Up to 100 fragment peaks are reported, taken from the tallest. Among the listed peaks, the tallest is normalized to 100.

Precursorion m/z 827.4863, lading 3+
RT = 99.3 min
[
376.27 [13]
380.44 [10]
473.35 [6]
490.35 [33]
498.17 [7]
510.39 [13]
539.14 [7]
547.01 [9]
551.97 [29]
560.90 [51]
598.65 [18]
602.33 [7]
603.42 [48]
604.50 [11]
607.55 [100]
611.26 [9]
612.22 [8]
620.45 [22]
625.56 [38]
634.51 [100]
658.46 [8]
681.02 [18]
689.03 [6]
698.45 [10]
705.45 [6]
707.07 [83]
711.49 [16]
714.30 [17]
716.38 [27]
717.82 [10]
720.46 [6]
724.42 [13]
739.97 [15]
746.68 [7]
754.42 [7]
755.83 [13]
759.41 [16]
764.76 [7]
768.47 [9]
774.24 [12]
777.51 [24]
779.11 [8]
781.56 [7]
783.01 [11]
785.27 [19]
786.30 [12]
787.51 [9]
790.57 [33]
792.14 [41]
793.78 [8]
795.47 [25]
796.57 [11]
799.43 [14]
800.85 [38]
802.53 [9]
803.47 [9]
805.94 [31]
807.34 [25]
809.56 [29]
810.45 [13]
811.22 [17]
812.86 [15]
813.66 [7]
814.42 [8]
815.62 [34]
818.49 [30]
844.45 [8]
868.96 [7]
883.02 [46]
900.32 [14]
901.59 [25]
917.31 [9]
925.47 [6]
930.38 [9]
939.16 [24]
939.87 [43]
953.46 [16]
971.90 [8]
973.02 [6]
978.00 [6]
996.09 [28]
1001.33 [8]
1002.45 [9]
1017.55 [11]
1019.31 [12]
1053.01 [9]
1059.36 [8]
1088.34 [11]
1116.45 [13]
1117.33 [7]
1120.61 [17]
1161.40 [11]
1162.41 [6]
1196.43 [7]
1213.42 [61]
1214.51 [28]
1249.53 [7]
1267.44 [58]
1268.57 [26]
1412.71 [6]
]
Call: (+229.16)-K(+229.16)ATPYTFPGGTGQIINK(+229.16)
P(correct): 99%
Modified residues: a TMT 6/10/11-plex tag on the N-terminus, a TMT 6/10/11-plex tag on K1 and a TMT 6/10/11-plex tag on K17 | Calculated mass: 2479.4407 Da | Intensity explained: 50% | Bond coverage: 15 of 16 | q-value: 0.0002 | From protein: Polypeptide N-acetylgalactosaminyltransferase 1 (GALNT1, Q10472) | Species: Homo sapiens | Measured neutral mass: 2479.437 Da | Order not fixed by the main ion series: K1-A2
What each peak is:
376.27 y1+
380.44 b3++
473.35 y2-NH3+
490.35 y2+
510.39 b5++
560.90 b6++
603.42 y3+
604.50 y3+ isotope
607.55 y10++
634.51 b7++
658.46 b2+
681.02 y11++
698.45 y4-H2O+
711.49 b9++
716.38 y4+
739.97 b10++
759.41 b3+
781.56 b11-H2O++
790.57 b11++
812.86 y13++
844.45 y5+
883.02 b13++
901.59 y6+
939.87 b14++
996.09 b15++
1002.45 y7+
1053.01 b16++
1059.36 y8+
1116.45 y9+
1117.33 y9+ isotope
1120.61 b6+
1213.42 y10+
1214.51 y10+ isotope
1249.53 b7-H2O+
1267.44 b7+
1268.57 b7+ isotope

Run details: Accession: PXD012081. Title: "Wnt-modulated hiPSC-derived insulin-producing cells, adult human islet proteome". Sample organism: Homo sapiens. Experimental condition: run type: fraction series; material: hiPSC-derived pancreatic endocrine cells and adult pancreatic islets (mixed in TMT pool); extract: basic pH reversed-phase peptide fraction. The protein sample was treated with trypsin for digestion. Instrument: Orbitrap Fusion; fragmentation: CID. MS2 resolution: low (0.5 m/z tolerance).